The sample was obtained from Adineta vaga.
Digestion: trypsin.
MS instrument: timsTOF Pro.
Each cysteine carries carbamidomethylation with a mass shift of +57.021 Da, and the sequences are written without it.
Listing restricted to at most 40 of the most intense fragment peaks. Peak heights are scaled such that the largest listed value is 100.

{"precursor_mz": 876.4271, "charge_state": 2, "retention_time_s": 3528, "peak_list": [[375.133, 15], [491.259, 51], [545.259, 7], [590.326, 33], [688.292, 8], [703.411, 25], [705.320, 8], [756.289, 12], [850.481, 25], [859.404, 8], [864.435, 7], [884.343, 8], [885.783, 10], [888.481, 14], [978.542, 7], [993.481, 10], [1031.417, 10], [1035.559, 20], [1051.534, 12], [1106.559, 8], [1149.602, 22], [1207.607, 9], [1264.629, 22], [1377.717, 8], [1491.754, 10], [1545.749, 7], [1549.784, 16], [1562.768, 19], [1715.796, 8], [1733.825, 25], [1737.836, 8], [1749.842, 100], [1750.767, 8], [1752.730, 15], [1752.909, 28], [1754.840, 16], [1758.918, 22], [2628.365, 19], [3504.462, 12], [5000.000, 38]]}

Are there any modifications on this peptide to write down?
No, none to report.

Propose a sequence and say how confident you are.
EMNLDNGQFLVSTQR - near certain, 99%

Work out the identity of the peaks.
y4	491.26
y5	590.33
y7	850.48
y6	703.41
y10	1149.60
y11	1264.63
y9	1035.56
b3	375.13
y13	1491.75
b9-H2O	1031.42
y12	1377.72
y8	978.54

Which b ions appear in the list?
b3.

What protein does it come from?
VWFA domain-containing protein (XAT740_LOCUS4388, A0A813UP78, Adineta ricciae), residues 164 to 178 (shared; other genes: 10).